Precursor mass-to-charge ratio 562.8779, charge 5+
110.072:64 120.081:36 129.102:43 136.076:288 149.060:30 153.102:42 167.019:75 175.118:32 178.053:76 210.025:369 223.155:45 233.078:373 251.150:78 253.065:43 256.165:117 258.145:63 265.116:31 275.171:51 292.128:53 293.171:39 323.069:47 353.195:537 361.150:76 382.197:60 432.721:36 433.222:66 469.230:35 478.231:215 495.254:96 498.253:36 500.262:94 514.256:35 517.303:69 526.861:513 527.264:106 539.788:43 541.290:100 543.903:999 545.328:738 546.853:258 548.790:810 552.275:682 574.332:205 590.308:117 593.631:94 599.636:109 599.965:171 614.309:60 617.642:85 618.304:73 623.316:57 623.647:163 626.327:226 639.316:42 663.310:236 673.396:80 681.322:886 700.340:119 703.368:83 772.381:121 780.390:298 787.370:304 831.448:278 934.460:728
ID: HLEFVHTYAHKFASGAAYVEGGYQK - 0.99
PTMs: none; Chemical formula: C131H184N34O36; Calculated monoisotopic mass: 2809.3612 Da; Precursor error: -2.9 ppm; Matched intensity: 39%; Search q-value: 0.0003; Protein match: Uncharacterized protein (CHLRE_09g405500v5, A0A2K3DF70); Species: Chlamydomonas reinhardtii; Observed mass: 2809.353 Da; Stretches of unproven order: H1-L2, E3-F4, A9-H10, K11-A16, G22-Y23, Q24-K25
Interpreted peaks:
- 110.072: immonium H
- 120.081: immonium F
- 129.102: y1-H2O
- 136.076: immonium Y
- 223.155: a2
- 251.150: b2
- 258.145: y2-NH3
- 275.171: y2
- 382.197: b6 2+
- 432.721: b7 2+
- 478.231: y4-NH3
- 495.254: y4
- 500.262: internal YAHK
- 514.256: b8 2+
- 527.264: b4
- 552.275: y5
- 599.636: b16 3+
- 599.965: b16 3+ M+1
- 618.304: b10 2+
- 623.316: b17 3+
- 626.327: b5
- 663.310: y6-H2O
- 681.322: y6
- 780.390: y7
- 934.460: b17 2+

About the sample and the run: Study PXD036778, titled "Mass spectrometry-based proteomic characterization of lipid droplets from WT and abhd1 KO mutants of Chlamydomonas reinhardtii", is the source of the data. Sampled organism(s): Chlamydomonas reinhardtii. Lipid droplets were isolated from nitrogen-starved Chlamydomonas reinhardtii wild type and two abhd1 insertional knockout mutants. Label-free proteomics compares the LD protein composition between the mutants and wild type, with three replicates each. Sample conditions: material: isolated lipid droplets; treatment: nitrogen starvation; genotype: wild type. The digesting enzyme was trypsin. Note that the instrument was Q Exactive HF.